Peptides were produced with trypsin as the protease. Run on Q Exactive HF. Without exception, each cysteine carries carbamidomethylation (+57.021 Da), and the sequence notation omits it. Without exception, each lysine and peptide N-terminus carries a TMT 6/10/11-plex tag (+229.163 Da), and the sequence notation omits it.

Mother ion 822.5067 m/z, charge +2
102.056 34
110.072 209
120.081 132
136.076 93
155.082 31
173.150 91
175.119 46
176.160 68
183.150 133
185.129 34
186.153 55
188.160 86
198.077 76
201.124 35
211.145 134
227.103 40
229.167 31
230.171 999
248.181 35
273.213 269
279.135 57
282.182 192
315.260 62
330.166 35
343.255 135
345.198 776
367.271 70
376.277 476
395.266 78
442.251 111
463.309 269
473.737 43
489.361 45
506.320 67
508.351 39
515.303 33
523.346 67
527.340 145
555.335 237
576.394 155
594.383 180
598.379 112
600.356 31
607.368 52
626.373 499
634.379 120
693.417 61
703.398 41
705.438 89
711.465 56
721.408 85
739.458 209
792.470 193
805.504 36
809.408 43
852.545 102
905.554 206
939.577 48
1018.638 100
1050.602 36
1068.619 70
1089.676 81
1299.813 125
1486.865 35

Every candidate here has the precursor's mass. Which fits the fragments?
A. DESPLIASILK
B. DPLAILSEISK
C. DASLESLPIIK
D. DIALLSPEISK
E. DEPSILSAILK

The answer is B.

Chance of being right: 99%
Fragment annotation: 102.06: imm(E), 183.15: int(PL-CO), 185.13: int(LA), 201.12: int(LS), 211.15: int(PL), 230.17: intact tag, 282.18: int(PLA), 330.17: int(LSE), 345.20: b1+, 376.28: y1+, 395.27: int(PLAI), 442.25: b2+, 463.31: y2+, 508.35: int(PLAIL), 527.34: a3+, 555.34: b3+, 576.39: y3+, 598.38: a4+, 626.37: b4+, 705.44: y4+, 711.47: a5+, 739.46: b5+, 792.47: y5+, 852.55: b6+, 905.55: y6+, 939.58: b7+, 1018.64: y7+, 1050.60: b8-H2O+, 1068.62: b8+, 1089.68: y8+, 1299.81: y10+